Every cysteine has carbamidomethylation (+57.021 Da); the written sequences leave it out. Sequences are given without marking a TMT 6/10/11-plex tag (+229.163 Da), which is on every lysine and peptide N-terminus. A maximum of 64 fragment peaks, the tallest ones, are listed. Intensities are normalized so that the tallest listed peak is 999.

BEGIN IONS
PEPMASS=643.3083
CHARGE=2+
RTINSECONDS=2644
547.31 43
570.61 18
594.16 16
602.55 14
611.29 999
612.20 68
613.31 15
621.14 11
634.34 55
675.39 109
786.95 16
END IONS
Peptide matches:
1. GCLDTM(ox)TSR, 60%
2. other, 40%
Observed mass: 1284.602 Da
Marked peaks:
611.29,y5
675.39,b4
612.20,y5 iso1
634.34,precursor-H2O^2

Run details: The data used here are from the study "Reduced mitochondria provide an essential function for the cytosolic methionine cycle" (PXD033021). The sample comes from Paratrimastix pyriformis. Conditions of this sample: material: cells; tmt channels: differential centrifugation subcellular fractions (LOPIT). Enzymatic digestion was performed using trypsin. Spectra were recorded on Orbitrap Fusion using CID fragmentation. The fragment scans are low resolution (about ±0.5 m/z).